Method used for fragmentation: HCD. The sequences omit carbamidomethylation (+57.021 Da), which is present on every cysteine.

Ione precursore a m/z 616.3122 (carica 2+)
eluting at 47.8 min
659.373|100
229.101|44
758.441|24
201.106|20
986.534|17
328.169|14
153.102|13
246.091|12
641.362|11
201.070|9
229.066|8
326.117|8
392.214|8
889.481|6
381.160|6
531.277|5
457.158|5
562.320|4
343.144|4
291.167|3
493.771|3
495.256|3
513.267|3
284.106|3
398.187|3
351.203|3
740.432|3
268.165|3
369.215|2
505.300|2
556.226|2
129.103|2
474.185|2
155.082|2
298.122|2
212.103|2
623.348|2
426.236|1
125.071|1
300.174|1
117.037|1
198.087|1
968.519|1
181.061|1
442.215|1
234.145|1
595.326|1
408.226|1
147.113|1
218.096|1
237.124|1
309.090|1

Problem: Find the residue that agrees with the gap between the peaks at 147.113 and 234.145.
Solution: Delta = 87.032; match: serine (S) (residue mass 87.032).

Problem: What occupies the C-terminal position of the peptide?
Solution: Lysine, symbol K.

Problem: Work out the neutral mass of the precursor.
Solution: 1230.610 Da. Working: subtract the proton mass 1.00728 from the m/z, then multiply by 2.

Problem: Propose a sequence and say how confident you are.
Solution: MNPMVPGLTGSK
Estimated confidence: 99%

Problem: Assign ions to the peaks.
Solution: 129.103 (y_1-H2O), 147.113 (y_1), 155.082 (PG internal), 201.106 (PM-CO internal), 212.103 (NP internal), 218.096 (a_2), 229.066 (b_2-NH3), 229.101 (PM internal), 234.145 (y_2), 246.091 (b_2), 268.165 (PGL internal), 291.167 (y_3), 326.117 (b_3-NH3), 328.169 (PMV internal), 343.144 (b_3), 369.215 (PGLT internal), 392.214 (y_4), 426.236 (PGLTG internal), 442.215 (NPMV internal), 457.158 (b_4-NH3), 474.185 (b_4), 493.771 (y_10++), 505.300 (y_5), 513.267 (PGLTGS internal), 556.226 (b_5-NH3), 562.320 (y_6), 595.326 (PMVPGL internal), 641.362 (y_7-H2O), 659.373 (y_7), 740.432 (y_8-H2O), 758.441 (y_8), 889.481 (y_9), 968.519 (y_10-H2O), 986.534 (y_10)

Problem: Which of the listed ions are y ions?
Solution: y1, y2, y3, y4, y5, y6, y7, y8, y9 and y10.

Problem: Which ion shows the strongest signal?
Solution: The ion y_7 gives the peak at m/z 659.373; it corresponds to the last 7 residues (PGLTGSK), charge 1+.

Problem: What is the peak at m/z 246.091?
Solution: m/z 246.091 corresponds to b_2, i.e. the first 2 residues (MN), charge 1+.

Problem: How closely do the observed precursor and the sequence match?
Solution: The m/z calculates to 616.3123, so the error is -0.2 ppm.